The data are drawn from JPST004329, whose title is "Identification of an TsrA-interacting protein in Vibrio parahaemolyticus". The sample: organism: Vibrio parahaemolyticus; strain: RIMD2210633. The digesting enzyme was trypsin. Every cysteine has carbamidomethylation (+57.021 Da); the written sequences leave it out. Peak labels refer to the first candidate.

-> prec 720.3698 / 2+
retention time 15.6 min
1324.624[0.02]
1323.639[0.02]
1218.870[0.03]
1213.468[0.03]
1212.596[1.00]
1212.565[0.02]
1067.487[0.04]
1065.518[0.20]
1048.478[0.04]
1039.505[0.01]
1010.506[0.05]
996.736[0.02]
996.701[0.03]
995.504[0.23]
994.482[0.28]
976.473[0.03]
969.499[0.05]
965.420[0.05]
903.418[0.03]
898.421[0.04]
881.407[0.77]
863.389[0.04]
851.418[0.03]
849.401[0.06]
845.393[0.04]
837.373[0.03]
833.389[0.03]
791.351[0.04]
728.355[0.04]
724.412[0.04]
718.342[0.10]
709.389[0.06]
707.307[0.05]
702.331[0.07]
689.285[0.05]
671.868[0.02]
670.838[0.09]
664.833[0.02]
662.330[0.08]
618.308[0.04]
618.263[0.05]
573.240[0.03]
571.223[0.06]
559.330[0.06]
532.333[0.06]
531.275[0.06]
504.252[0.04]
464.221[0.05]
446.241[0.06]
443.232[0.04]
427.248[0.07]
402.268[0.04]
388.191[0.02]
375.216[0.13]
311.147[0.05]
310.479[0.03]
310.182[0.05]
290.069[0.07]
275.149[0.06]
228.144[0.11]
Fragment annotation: 310.182 = y2; 446.241 = b4; 559.330 = b5; 670.838 = y11++; 718.342 = y6; 863.389 = y7-H2O; 881.407 = y7; 976.473 = y8-H2O; 994.482 = y8; 1048.478 = y9-NH3; 1065.518 = y9; 1212.596 = y10; 1323.639 = y11-NH3
ID: VQFALYTSGYYK
Reliability: 0.99
Molecular formula: C70H98N14O19
Theoretical neutral mass: 1438.7133 Da
Error: +8.2 ppm
Matched intensity: 54%
Residues the ladder does not order: T7-Y10, Y11-K12